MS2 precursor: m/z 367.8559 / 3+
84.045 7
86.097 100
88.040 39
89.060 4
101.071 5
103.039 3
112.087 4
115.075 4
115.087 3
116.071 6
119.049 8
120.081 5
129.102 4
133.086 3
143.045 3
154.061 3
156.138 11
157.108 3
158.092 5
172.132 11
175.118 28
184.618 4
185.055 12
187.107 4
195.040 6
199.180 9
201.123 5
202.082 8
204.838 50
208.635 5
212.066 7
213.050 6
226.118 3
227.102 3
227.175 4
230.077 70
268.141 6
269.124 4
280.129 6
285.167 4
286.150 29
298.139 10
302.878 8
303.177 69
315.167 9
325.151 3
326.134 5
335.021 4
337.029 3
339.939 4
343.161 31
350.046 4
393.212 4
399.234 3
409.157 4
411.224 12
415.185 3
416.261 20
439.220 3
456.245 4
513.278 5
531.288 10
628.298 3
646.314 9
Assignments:
86.097  Imm-L/I
230.077  b2
303.177  y2
88.040  a1
343.161  b3
286.150  y2-NH3
175.118  y1
416.261  y3
531.288  y4
199.180  int(LI-CO)
646.314  y5
315.167  a3
202.082  a2
212.066  b2-H2O
84.045  Imm-Q-NH3
213.050  b2-NH3
158.092  y1-NH3
208.635  y3^2+
101.071  Imm-Q
326.134  b3-NH3
513.278  y4-H2O
112.087  Imm-R-NH3
227.175  int(LI)
456.245  b4
285.167  y2-H2O
628.298  y5-H2O
325.151  b3-H2O
157.108  y1-H2O
399.234  y3-NH3
439.220  b4-NH3
Proposed sequence: DNLIDDLQR - 99%
Modifications: none; Molecular formula: C45H76N14O18; Precursor mass error: -0.3 ppm; Intensity explained: 69%; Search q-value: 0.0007; Observed mass: 1100.546 Da; Order taken from the database: D1-N2

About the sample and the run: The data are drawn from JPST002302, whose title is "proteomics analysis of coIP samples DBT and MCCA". The sample was obtained from Mus musculus. Recorded for this sample: genotype: wild type; treatment: IgG control pull-down. For digestion, trypsin was used. Fragmentation: HCD; instrument: Q Exactive.